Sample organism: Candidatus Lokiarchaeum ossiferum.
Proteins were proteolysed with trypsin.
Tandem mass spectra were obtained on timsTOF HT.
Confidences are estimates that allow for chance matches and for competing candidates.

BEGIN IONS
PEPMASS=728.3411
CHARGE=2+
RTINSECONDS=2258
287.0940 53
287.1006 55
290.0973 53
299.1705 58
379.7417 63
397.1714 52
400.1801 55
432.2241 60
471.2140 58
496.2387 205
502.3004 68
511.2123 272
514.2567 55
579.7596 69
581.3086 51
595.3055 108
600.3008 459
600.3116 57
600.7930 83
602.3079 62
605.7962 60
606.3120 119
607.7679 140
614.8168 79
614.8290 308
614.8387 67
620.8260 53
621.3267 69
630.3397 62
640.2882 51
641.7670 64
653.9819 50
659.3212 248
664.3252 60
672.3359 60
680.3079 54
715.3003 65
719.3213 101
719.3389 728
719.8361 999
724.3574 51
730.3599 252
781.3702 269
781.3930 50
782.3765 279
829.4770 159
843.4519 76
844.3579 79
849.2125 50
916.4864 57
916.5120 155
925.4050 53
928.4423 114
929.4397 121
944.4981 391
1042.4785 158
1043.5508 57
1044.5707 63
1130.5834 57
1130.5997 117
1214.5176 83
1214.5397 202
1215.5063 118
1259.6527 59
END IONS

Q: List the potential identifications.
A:
- QIGDGGFGEVYEGK - near certain, 99%

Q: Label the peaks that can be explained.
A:
496.2387 y4
595.3055 y5
724.3574 y6
781.3702 y7
928.4423 y8
1042.4785 y10
1214.5397 y12
607.7679 y12²⁺
299.1705 b3
471.2140 b5
397.1714 b4-NH3
511.2123 b6-NH3
715.3003 b8-NH3
719.3389 p-H2O²⁺
719.8361 p-NH3²⁺
929.4397 y8 M+1

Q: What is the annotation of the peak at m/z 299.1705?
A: The signal at m/z 299.1705 corresponds to b3, namely the first 3 residues (QIG), charge 1+.